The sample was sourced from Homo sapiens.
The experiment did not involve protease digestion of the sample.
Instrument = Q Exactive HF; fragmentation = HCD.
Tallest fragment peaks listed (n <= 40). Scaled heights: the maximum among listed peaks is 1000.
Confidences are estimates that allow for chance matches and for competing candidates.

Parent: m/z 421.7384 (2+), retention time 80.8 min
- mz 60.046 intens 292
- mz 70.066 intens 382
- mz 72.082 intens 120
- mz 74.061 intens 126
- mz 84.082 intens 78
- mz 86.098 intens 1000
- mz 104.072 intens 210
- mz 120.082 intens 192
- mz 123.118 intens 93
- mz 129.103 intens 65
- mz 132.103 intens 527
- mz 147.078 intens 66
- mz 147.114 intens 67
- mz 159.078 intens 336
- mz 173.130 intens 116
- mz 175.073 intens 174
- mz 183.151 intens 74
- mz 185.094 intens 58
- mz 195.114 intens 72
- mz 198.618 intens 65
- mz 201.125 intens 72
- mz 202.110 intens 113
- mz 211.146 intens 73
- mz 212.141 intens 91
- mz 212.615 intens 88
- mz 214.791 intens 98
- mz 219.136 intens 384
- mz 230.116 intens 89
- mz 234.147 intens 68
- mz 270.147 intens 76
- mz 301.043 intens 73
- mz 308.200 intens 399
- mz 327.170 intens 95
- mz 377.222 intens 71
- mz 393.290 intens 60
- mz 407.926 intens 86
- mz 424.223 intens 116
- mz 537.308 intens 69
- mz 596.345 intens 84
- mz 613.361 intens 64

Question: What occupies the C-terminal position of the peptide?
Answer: It is leucine or isoleucine (L/I).

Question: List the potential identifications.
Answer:
1. TGAPPLSSL 0.95
2. QTPPISSL 0.05
The fragments do not clearly separate these candidates.

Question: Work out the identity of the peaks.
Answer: {"132.10": "y1", "219.14": "y2", "613.36": "y6", "159.08": "b2", "230.12": "b3", "327.17": "b4", "424.22": "b5", "537.31": "b6", "201.13": "y2-18", "74.06": "a1", "147.08": "internal SS-28", "175.07": "internal SS", "183.15": "internal PL-28", "195.11": "internal PP", "211.15": "internal PL", "308.20": "internal PPL", "60.05": "imm. S", "70.07": "imm. P", "86.10": "imm. L/I"}

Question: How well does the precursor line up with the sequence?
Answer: Taking 421.7345 as the calculated m/z, the error equals +9.1 ppm.

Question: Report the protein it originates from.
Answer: Dual E2 ubiquitin-conjugating enzyme/E3 ubiquitin-protein ligase BIRC6 (BIRC6, Q9NR09), residues 2469 to 2477.

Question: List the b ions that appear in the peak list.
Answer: b2, b3, b4, b5 and b6.